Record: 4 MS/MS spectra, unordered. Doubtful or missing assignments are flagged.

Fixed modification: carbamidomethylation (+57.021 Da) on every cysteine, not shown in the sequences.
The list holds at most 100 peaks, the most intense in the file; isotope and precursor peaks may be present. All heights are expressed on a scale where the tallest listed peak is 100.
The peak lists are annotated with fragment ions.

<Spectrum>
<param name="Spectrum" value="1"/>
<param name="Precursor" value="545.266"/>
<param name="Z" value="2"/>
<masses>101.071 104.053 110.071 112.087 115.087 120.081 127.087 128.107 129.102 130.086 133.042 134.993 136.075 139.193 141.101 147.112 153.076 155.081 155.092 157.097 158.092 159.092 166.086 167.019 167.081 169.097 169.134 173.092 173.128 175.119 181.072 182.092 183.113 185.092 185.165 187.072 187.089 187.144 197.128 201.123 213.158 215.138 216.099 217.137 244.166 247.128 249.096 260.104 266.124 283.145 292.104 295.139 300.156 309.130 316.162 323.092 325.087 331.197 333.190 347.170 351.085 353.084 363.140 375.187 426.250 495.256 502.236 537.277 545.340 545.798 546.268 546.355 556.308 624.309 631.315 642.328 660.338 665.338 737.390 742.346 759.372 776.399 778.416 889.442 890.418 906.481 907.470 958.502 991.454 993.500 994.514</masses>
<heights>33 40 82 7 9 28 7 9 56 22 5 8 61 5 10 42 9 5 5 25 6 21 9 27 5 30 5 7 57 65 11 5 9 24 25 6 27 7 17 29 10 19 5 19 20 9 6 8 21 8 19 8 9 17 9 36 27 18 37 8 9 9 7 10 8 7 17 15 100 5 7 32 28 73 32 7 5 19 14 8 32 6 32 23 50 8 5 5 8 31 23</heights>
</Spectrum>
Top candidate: no reliable match

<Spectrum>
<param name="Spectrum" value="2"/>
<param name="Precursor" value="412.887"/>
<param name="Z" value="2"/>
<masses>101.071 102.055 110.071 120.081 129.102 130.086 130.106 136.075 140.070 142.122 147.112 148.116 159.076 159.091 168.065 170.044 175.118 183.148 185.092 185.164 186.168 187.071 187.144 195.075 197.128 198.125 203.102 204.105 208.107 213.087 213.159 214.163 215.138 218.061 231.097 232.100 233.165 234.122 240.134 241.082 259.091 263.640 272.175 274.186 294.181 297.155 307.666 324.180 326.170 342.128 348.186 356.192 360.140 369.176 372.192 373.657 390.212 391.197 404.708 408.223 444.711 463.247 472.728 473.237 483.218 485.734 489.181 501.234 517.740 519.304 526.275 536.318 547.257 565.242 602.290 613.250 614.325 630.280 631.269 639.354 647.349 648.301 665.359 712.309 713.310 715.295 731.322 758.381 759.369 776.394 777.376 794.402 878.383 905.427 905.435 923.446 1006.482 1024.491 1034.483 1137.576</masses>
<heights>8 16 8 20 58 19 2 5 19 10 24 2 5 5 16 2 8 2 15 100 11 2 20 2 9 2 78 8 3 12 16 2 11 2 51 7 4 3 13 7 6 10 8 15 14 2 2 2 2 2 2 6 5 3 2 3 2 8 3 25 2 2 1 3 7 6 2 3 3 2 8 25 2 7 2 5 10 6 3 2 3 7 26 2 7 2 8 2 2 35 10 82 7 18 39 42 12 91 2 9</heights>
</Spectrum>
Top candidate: no peptide assigned

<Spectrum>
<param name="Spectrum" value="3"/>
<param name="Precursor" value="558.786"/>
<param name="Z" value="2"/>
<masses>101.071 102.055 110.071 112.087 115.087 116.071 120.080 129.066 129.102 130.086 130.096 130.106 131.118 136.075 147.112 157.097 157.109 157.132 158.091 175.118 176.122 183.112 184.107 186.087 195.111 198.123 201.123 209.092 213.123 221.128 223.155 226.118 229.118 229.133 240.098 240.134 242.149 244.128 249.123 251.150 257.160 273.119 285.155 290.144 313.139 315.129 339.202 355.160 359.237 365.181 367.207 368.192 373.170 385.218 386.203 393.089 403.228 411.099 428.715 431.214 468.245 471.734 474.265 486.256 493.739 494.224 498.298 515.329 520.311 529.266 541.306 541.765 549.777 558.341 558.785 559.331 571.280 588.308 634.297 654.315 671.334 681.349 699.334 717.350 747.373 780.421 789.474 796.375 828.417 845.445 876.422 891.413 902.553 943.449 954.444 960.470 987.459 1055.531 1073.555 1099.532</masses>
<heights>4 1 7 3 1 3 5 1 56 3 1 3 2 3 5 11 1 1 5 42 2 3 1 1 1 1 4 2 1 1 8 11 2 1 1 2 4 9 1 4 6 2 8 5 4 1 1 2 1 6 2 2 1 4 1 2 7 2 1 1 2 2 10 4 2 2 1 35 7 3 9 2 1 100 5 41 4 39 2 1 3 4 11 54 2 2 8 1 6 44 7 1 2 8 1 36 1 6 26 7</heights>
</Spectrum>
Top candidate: none found

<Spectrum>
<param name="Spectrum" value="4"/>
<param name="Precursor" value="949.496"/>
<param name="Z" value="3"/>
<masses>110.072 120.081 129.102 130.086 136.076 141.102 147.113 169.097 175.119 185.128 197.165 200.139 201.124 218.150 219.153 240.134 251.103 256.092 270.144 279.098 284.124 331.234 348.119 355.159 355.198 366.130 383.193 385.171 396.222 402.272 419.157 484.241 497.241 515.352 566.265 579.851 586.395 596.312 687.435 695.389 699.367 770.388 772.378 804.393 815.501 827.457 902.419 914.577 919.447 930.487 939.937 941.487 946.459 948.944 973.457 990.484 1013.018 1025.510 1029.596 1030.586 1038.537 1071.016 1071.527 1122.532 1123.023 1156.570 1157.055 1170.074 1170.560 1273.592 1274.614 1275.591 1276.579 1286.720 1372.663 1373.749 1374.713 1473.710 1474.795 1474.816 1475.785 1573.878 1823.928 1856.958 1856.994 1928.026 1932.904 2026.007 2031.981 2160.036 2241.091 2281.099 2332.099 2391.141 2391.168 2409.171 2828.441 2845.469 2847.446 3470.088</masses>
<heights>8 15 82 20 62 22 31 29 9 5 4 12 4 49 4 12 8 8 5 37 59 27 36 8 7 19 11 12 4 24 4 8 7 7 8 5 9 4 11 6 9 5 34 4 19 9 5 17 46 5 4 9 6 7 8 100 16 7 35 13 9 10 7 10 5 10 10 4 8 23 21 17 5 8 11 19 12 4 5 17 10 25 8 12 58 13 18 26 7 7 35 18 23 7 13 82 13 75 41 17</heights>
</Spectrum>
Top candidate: no peptide assigned

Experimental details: The sample was obtained from Homo sapiens. Affinity-based chemoproteomics was used to find protein targets of the G9a/GLP inhibitor UNC0638 and its inactive control UNC0737. A biotinylated UNC0638 analogue on streptavidin beads enriched binders from MCF7 or PBMC lysates pre-incubated with DMSO, UNC0638 or UNC0737 as competitors. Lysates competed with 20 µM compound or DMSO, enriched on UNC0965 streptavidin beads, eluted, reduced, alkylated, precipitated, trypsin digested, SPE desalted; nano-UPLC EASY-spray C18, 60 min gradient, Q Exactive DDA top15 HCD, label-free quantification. Enzyme used for proteolysis: trypsin. Instrument for these spectra: Q Exactive. Charge deconvolution was applied to those fragments whose charge was readable.